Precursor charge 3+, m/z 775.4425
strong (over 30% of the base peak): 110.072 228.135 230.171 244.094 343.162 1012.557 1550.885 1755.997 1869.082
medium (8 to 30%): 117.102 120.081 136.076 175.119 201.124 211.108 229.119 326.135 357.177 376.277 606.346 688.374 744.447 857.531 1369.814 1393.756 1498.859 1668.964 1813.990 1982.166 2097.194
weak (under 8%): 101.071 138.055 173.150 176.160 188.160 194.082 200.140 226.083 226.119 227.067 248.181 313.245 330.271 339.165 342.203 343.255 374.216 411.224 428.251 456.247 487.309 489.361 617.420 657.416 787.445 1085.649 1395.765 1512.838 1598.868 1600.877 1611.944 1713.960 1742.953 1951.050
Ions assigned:
175.119	y1
374.216	y3
688.374	y6
787.445	y7
1012.557	y9
1369.814	y10
1498.859	y11
1611.944	y12
1668.964	y13
1755.997	y14
1869.082	y15
1982.166	y16
2097.194	y17
228.135	b2
343.162	b3
456.247	b4
211.108	b2-17
326.135	b3-17
200.140	a2
428.251	a4
201.124	internal LS
226.119	internal PQ
229.119	internal DI
244.094	internal QD
342.203	internal DIL
357.177	internal QDI
487.309	internal EK(+229.16)
657.416	internal GIEK(+229.16)
101.071	imm(Q)
230.171	whole tag
Plausible peptides:
1) VQDILSGIEK(+229.16)PQVSNIQAR (prob. 99%)
Molecular formula: C98[13C]4H175N28[15N]O32; Precursor mass error: -0.2 ppm; Matched intensity: 67%; Cleavages seen: 13 of 18; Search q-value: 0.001; Organism: Homo sapiens

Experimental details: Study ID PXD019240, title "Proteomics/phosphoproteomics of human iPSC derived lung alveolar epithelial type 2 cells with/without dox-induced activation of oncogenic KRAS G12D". The biological material was derived from Homo sapiens. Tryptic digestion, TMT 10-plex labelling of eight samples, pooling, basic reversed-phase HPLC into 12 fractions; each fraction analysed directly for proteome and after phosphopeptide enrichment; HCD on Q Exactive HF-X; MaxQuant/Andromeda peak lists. The sample: strain: iPSC line with NKX2-1 GFP and SFTPC tdTomato reporters; material: iPSC-derived alveolar epithelial type 2 cells; genotype: doxycycline-inducible KRAS G12D in AAVS1; extract: whole proteome; tmt mix: doxycycline vs vehicle. Protein cleavage by trypsin. Note that the instrument was Q Exactive HF-X. Processing: isotope clusters collapsed and converted to charge 1; other peaks left as measured.